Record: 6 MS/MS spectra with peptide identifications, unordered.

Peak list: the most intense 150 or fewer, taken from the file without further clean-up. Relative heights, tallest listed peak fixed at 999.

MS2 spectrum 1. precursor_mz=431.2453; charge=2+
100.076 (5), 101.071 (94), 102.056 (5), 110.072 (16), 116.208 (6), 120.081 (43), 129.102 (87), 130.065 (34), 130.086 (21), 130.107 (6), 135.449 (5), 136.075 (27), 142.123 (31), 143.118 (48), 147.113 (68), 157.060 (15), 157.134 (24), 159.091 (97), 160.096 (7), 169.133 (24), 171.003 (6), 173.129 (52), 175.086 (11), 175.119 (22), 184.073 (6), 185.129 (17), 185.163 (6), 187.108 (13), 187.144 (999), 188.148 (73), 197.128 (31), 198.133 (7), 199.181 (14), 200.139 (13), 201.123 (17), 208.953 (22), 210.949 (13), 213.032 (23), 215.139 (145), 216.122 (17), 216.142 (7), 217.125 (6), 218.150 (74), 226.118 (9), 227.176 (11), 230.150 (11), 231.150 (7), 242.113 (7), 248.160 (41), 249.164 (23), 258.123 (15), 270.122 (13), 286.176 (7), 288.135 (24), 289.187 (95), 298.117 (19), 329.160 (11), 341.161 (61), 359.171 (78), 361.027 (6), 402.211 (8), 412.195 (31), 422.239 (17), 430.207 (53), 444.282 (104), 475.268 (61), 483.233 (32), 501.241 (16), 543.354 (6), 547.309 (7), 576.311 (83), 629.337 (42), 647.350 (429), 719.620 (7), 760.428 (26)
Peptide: TLATWAAK
Estimated confidence: 0.99
Mods: none | Share of listed intensity explained: 75% | Protein's organism: Danio rerio
Peak assignments:
- y1-H2O, 129.102
- y1-NH3, 130.086
- y1-H2O+i, 130.107
- y1, 147.113
- internal LA-CO, 157.134
- immonium W, 159.091
- immonium W+i, 160.096
- internal LA, 185.129
- a2, 187.144
- a2+i, 188.148
- b2-H2O, 197.128
- b2-H2O+i, 198.133
- y2-H2O, 200.139
- y2-NH3, 201.123
- b2, 215.139
- b2+i, 216.142
- y2, 218.150
- internal WA, 258.123
- internal TW-H2O, 270.122
- b3, 286.176
- internal TW, 288.135
- y3, 289.187
- internal WAA, 329.160
- internal ATW-H2O, 341.161
- internal ATW, 359.171
- prec-H2O²⁺, 422.239
- internal ATWA, 430.207
- y4, 475.268
- y5, 576.311
- y6-H2O, 629.337
- y6, 647.350
- y7, 760.428

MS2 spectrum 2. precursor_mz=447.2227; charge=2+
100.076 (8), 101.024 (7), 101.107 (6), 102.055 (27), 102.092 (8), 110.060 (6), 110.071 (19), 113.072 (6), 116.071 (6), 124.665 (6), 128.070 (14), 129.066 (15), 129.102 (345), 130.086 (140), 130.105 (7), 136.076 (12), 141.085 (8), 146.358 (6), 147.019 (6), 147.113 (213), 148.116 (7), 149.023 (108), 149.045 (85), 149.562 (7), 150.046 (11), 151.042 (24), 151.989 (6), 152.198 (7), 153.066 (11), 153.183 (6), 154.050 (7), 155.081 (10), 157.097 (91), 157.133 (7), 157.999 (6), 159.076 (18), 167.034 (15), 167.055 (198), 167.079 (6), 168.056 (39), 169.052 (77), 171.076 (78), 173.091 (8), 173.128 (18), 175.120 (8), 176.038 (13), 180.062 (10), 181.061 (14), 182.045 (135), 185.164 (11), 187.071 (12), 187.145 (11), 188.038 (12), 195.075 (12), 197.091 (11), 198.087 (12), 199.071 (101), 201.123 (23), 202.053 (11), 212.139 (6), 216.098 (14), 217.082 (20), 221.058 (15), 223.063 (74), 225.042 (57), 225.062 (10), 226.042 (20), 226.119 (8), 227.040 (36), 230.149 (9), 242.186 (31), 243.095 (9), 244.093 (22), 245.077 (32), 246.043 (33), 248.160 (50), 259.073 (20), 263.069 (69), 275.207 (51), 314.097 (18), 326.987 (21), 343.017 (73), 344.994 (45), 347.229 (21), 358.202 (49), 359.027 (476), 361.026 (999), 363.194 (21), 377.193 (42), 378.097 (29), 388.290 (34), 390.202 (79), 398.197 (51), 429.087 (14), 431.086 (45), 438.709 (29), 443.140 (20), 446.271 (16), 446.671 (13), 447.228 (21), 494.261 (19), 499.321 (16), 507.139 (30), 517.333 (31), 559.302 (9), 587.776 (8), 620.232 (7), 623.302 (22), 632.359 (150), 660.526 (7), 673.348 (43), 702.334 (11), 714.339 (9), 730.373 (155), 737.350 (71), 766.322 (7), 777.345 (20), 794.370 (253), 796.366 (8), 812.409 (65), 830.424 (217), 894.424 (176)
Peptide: VGNEM(+15.99)VTK
Estimated confidence: 0.99
Mods: oxidation on M5 | Share of listed intensity explained: 25%
Peak assignments:
- immonium K, 101.107
- immonium E, 102.055
- a2, 129.102
- y1-NH3, 130.086
- a2+i, 130.105
- y1, 147.113
- y1+i, 148.116
- b2, 157.097
- y2-H2O, 230.149
- y2, 248.160
- y3, 347.229
- prec-NH3²⁺, 438.709
- y4, 494.261
- y5, 623.302
- y6-CH4SO, 673.348
- y7-CH4SO, 730.373
- y6, 737.350
- y7-NH3, 777.345
- y7, 794.370

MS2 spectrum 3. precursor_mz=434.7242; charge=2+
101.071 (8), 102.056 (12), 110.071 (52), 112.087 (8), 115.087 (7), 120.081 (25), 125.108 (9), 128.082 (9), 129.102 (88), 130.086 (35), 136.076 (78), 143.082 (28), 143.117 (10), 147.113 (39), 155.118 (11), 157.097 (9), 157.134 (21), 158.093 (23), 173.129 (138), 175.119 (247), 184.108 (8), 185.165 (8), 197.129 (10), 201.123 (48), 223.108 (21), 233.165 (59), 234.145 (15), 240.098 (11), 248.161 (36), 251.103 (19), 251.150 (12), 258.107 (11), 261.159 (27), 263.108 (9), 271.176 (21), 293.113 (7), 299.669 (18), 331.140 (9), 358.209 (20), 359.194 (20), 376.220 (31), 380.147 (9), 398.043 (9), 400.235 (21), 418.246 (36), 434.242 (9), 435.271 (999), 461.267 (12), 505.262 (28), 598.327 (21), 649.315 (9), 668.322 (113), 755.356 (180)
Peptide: LSYEQTK
Estimated confidence: 0.99
Mods: none | Share of listed intensity explained: 35% | Protein's organism: Danio rerio
Peak assignments:
- immonium Q, 101.071
- immonium E, 102.056
- y1-H2O, 129.102
- y1-NH3, 130.086
- immonium Y, 136.076
- y1, 147.113
- a2, 173.129
- b2, 201.123
- internal SY-CO, 223.108
- internal EQ-H2O, 240.098
- y2, 248.161
- internal SY, 251.103
- internal EQ, 258.107
- internal YE, 293.113
- y3-H2O, 358.209
- y3-NH3, 359.194
- y3, 376.220
- internal SYE, 380.147
- y4, 505.262
- y5, 668.322
- y6, 755.356

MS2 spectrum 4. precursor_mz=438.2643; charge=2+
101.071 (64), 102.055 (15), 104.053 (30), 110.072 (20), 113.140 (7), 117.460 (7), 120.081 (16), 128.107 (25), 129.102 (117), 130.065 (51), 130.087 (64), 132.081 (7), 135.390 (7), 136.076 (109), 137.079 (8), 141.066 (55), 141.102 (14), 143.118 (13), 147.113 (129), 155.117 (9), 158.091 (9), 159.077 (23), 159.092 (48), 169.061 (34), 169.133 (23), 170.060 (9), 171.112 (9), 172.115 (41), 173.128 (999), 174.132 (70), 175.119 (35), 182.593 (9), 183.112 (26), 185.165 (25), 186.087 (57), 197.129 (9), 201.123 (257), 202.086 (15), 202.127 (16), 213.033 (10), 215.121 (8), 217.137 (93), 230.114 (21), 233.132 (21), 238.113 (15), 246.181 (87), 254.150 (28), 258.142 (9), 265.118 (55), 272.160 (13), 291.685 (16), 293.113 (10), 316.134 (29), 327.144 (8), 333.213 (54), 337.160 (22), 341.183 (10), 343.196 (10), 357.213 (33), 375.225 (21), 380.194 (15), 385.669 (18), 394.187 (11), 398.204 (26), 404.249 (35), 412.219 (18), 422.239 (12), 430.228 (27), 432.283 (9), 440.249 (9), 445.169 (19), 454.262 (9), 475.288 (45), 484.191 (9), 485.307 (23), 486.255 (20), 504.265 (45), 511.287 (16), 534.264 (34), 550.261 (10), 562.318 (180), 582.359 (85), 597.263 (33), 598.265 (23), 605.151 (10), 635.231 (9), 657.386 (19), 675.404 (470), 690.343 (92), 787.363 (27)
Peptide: TVLSAASVK
Estimated confidence: 0.99
Mods: none | Share of listed intensity explained: 61% | Protein's organism: Danio rerio
Peak assignments:
- y1-H2O, 129.102
- y1-NH3, 130.087
- internal SA-H2O, 141.066
- y1, 147.113
- internal SA, 159.077
- a2, 173.128
- a2+i, 174.132
- b2-H2O, 183.112
- b2, 201.123
- b2+i, 202.127
- internal SAA, 230.114
- y2, 246.181
- internal LSA-H2O, 254.150
- internal LSA, 272.160
- y3, 333.213
- internal LSAA, 343.196
- y4, 404.249
- b5-H2O, 454.262
- y5, 475.288
- y6, 562.318
- y7, 675.404

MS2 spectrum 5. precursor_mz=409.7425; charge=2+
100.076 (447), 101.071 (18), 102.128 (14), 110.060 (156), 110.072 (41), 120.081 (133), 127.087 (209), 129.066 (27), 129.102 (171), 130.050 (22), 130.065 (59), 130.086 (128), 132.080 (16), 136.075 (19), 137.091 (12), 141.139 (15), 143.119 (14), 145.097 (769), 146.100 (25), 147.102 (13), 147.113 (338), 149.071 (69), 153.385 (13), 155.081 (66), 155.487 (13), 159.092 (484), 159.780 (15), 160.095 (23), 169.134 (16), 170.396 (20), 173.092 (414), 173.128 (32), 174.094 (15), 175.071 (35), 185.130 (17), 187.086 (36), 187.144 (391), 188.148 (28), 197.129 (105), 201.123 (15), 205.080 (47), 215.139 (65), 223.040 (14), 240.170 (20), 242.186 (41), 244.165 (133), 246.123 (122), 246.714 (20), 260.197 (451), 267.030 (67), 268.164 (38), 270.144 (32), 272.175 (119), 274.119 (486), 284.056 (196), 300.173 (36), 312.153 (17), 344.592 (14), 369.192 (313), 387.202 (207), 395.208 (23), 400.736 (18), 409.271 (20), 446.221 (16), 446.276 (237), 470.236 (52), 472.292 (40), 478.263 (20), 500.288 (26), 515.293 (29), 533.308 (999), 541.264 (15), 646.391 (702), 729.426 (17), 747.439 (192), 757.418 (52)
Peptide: ATISWIK
Estimated confidence: 0.99
Mods: none | Share of listed intensity explained: 76% | Protein's organism: Danio rerio
Peak assignments:
- y1-H2O, 129.102
- y1-NH3, 130.086
- a2, 145.097
- a2+i, 146.100
- y1, 147.113
- b2-H2O, 155.081
- immonium W, 159.092
- immonium W+i, 160.095
- b2, 173.092
- internal IS-CO, 173.128
- b2+i, 174.094
- internal TI-CO, 187.144
- internal TI-CO+i, 188.148
- internal TI-H2O, 197.129
- internal IS, 201.123
- internal TI, 215.139
- y2-H2O, 242.186
- internal SW-CO, 246.123
- y2, 260.197
- b3-H2O, 268.164
- internal WI-CO, 272.175
- internal SW, 274.119
- internal WI, 300.173
- internal ISW-H2O, 369.192
- internal ISW, 387.202
- prec-H2O²⁺, 400.736
- y3, 446.276
- internal ISWI, 500.288
- y4-H2O, 515.293
- y4, 533.308
- y5, 646.391
- y6-H2O, 729.426
- y6, 747.439

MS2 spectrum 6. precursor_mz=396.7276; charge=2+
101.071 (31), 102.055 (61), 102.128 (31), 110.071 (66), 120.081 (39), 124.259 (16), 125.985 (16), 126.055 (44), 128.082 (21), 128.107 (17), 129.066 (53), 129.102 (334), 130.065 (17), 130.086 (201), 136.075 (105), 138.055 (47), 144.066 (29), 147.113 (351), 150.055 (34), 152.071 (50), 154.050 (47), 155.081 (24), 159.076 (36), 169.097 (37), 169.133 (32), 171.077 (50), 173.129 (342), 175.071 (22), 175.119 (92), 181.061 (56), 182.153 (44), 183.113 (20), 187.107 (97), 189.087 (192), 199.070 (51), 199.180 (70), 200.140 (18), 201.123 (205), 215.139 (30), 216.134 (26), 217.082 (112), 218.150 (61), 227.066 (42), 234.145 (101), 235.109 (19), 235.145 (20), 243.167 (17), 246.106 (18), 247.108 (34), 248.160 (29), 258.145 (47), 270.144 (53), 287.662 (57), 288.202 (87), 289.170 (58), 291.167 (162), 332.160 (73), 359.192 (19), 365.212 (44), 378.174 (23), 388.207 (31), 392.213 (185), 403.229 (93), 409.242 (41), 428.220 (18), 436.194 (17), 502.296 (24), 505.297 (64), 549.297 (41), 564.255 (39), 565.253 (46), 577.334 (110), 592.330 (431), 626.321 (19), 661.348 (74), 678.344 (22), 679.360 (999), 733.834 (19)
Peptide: ISSLTGSK
Estimated confidence: 0.99
Mods: none | Share of listed intensity explained: 58%
Peak assignments:
- y1-H2O, 129.102
- y1-NH3, 130.086
- y1, 147.113
- internal TG, 159.076
- a2, 173.129
- internal SS, 175.071
- b2-H2O, 183.113
- b2, 201.123
- internal LT, 215.139
- y2-H2O, 216.134
- y2, 234.145
- b3-H2O, 270.144
- y6-H2O²⁺, 287.662
- y3, 291.167
- internal SLTG, 359.192
- y4, 392.213
- y5, 505.297
- y6, 592.330
- y7-H2O, 661.348
- y7, 679.360

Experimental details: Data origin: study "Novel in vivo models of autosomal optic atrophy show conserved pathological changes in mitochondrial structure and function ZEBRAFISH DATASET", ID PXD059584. Organism(s): Danio rerio. 25 larval heads lysed in LYSE buffer with beads and sonication; iST kit (PreOmics) digestion; C18 nano-LC (Ultimate 3000 RSLCnano) on Q Exactive, HCD; MaxQuant label-free quantification. Experimental condition: material: larval heads. Proteolytic enzyme: trypsin. Instrument of acquisition: Q Exactive. Fragment peaks have been charge-reduced to 1+ wherever their charge could be determined.